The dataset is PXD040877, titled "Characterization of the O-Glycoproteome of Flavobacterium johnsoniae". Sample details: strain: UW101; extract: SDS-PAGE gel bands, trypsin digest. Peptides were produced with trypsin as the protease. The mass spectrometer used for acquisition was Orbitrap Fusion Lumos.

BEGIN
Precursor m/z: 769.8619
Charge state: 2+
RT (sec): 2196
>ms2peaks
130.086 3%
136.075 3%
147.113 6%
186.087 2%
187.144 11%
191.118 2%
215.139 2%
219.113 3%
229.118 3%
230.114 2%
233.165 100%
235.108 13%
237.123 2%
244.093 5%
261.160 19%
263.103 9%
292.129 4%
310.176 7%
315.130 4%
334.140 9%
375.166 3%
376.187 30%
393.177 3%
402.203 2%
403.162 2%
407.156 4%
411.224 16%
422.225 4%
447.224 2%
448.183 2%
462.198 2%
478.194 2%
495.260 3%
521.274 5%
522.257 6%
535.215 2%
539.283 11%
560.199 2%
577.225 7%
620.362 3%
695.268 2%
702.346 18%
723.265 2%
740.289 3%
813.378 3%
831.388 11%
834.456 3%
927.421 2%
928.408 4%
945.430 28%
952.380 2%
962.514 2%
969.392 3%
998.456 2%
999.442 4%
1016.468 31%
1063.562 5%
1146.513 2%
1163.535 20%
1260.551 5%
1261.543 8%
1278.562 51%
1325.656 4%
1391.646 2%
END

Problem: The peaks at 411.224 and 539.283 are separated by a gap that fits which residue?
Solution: A difference of 128.059 is observed; it matches glutamine (Q), residue mass 128.059.

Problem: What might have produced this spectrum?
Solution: {"FIDFANEYQTYK": "very strong, 99%"}

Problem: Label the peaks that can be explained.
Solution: 147.113 y1, 310.176 y2, 411.224 y3, 539.283 y4, 702.346 y5, 831.388 y6, 945.430 y7, 1016.468 y8, 1163.535 y9, 1278.562 y10, 1391.646 y11, 261.160 b2, 376.187 b3, 130.086 y1-NH3, 521.274 y4-H2O, 522.257 y4-NH3, 813.378 y6-H2O, 927.421 y7-H2O, 928.408 y7-NH3, 998.456 y8-H2O, 999.442 y8-NH3, 1146.513 y9-NH3, 1260.551 y10-H2O, 1261.543 y10-NH3, 233.165 a2, 186.087 internal-AN, 191.118 internal-FA-CO, 219.113 internal-FA, 229.118 internal-ID, 230.114 internal-QT, 235.108 internal-DF-CO, 244.093 internal-NE, 263.103 internal-DF, 292.129 internal-YQ, 315.130 internal-ANE, 334.140 internal-DFA, 375.166 internal-YQT-H2O, 393.177 internal-YQT, 407.156 internal-NEY, 447.224 internal-IDFA, 448.183 internal-DFAN, 462.198 internal-FANE, 478.194 internal-ANEY, 535.215 internal-NEYQ, 136.075 imm. Y

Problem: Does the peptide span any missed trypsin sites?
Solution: Missed cleavages: none.

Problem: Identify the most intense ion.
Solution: The peak at m/z 233.165 comes from a2, that is, the first 2 residues (FI), charge 1+, minus CO.